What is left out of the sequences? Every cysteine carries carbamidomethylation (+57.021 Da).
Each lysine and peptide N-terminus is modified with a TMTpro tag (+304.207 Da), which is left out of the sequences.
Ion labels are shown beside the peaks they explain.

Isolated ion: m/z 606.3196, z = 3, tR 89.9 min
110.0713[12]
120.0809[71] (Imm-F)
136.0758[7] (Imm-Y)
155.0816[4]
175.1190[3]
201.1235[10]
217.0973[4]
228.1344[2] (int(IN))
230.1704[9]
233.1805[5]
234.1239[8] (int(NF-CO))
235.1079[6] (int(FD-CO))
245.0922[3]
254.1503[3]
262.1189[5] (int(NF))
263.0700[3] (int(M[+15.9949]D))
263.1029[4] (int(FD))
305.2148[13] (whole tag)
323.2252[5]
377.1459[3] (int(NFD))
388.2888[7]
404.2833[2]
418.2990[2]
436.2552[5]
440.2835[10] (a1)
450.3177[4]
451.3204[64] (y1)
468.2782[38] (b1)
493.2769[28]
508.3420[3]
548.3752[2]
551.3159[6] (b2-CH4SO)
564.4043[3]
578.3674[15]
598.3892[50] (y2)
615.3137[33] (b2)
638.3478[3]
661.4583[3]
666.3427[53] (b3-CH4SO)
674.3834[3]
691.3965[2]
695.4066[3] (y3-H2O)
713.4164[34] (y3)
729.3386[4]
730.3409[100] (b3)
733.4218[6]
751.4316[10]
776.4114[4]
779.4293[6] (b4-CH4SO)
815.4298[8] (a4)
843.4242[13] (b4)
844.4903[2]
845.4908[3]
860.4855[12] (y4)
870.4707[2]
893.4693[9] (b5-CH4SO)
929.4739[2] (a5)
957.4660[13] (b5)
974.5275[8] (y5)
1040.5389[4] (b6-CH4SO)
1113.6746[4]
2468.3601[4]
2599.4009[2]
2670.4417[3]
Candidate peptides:
#1 YM[+15.9949]DINFDFK (99%)
Chemical formula: C72[13C]14H127N13[15N]4O23S; Theoretical neutral mass: 1815.9363 Da; Precursor mass error: +0.4 ppm

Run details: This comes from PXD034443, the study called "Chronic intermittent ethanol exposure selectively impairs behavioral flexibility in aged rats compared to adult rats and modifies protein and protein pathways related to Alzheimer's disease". The sample analysed here came from Rattus norvegicus. Conditions of this sample: material: hippocampus; time: young adult (8 weeks old at start); tmt mix: ethanol gavage and water gavage rats; fraction: 5. Cleavage enzyme: trypsin. Instrument for these spectra: Q Exactive HF.